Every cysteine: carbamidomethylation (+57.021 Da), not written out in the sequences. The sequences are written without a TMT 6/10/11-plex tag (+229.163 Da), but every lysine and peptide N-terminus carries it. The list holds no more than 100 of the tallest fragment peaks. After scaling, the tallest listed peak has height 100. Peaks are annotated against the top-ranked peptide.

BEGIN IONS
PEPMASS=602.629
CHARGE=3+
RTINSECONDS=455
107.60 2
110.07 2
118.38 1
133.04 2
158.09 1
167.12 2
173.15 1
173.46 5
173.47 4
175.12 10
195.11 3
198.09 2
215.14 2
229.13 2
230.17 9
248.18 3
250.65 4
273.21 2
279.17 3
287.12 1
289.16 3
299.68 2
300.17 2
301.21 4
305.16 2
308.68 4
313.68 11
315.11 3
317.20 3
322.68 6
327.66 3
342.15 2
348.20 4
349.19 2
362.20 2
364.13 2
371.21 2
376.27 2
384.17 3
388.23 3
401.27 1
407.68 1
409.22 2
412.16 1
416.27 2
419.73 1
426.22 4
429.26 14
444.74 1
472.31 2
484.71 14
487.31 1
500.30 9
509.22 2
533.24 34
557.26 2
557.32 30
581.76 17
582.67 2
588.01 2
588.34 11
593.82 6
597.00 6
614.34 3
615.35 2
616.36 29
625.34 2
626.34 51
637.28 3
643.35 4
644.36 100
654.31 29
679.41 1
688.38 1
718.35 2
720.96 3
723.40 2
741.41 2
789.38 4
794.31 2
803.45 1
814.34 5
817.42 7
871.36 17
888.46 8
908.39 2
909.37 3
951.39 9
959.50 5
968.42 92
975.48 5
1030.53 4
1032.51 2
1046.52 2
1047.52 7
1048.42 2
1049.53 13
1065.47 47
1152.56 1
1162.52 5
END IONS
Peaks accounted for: b5 (644.36), y8 (968.42), b5-H2O (626.34), y9 (1065.47), y9++ (533.24), b4 (557.32), a5 (616.36), y5 (654.31), y10++ (581.76), y7 (871.36), y8++ (484.71), b2 (429.26), y1 (175.12), tag ion (230.17), b3 (500.30), y8-NH3 (951.39), y10 (1162.52), y6 (814.34), y3 (426.22), b1 (301.21), y5-NH3 (637.28), PP internal (195.11), y5++ (327.66), PGC internal (315.11), y2 (289.16), y4 (557.26), a3 (472.31), PP-CO internal (167.12), a1 (273.21), b6 (741.41), imm H (110.07), PPPG internal (349.19), b6-H2O (723.40), imm C(cam) (133.04), PPPGC internal (509.22), PPGC internal (412.16), y6++ (407.68), a2 (401.27), y1-NH3 (158.09), b10 (1152.56)
Proposed sequence: AQAGSPPPGCPMHNR, secure
PTMs: only the fixed ones
Chemical formula: C72[13C]4H121N24[15N]O22S2
Calculated monoisotopic mass: 1804.8664 Da
Share of listed intensity explained: 74%
Organism: Chaetomium thermophilum

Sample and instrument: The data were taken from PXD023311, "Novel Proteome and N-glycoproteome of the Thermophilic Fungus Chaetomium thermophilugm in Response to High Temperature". The biological material was derived from Thermochaetoides thermophila. Sample details: strain: CGMCC 3.17990; material: mycelium; medium: CCM medium; time: 3 days growth; temperature: 30, 50 and 55 °C mixed in one TMT set; fraction: 9. Digestion enzyme: trypsin. MS/MS on Q Exactive Plus, fragmentation by HCD.